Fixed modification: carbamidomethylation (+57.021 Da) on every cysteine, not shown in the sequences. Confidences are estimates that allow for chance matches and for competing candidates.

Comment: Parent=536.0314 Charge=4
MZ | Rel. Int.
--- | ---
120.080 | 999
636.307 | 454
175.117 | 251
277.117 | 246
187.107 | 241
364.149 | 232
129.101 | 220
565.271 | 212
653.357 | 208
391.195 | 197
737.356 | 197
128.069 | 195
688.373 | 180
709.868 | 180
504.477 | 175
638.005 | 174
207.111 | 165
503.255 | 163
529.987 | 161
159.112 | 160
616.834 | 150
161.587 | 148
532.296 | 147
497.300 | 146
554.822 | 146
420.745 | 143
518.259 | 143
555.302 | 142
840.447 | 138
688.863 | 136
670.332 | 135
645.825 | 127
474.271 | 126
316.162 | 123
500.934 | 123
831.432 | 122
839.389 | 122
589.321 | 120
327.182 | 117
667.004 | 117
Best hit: VSFELFADKVPK(+43.01)TAENFR
Posterior probability: 0.40
Observed mass: 2140.096 Da
Fragment annotation: {"y1": 175.117, "y4": 565.271, "y5": 636.307, "y6": 737.356, "y8^2+": 503.255, "y10^2+": 616.834, "y12^2+": 709.868, "b2": 187.107, "y14-17^2+": 831.432, "b3-18": 316.162, "a2": 159.112, "int. FE": 277.117, "int. SFE": 364.149, "imm. F": 120.080}

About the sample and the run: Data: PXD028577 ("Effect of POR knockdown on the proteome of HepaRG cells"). The specimen is from Homo sapiens. Proteolysis: trypsin. The instrument was 6550 iFunnel Q-TOF LC/MS.